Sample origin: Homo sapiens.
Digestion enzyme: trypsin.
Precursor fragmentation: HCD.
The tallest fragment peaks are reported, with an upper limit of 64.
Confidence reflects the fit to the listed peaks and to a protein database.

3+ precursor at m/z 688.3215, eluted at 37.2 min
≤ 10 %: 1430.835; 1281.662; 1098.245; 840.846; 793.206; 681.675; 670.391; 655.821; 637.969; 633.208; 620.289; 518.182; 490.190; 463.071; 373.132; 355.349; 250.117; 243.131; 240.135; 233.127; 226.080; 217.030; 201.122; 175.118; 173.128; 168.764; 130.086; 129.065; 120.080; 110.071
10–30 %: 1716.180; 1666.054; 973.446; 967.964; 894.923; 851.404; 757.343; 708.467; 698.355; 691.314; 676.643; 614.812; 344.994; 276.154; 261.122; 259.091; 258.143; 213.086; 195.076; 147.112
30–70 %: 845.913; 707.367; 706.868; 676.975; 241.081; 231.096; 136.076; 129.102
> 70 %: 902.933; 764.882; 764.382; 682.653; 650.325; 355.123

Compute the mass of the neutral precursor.
The neutral mass is 2061.943 Da, from (m/z − 1.00728) × 3.

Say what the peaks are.
ion	m/z
Imm-H	110.071
y1-H2O	129.102
y1-NH3	130.086
Imm-Y	136.076
y1	147.112
a2	231.096
b2-H2O	241.081
y2-H2O	258.143
b2	259.091
y2	276.154
b3-H2O	355.123
b3	373.132
b4-H2O	518.182
y10²⁺	614.812
y5	620.289
b5-H2O	633.208
y11²⁺	650.325
prec-NH3³⁺	682.653
y12-NH3²⁺	698.355
y12²⁺	706.868
y12²⁺ isotope	707.367
y6	757.343
y13²⁺	764.382
y13²⁺ isotope	764.882
y14²⁺	845.913
y15²⁺	902.933

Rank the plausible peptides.
EENYDLAMRLAHQSEEK (confidence 0.99)

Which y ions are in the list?
y1, y2, y5, y6, y10, y11, y12, y13, y14 and y15.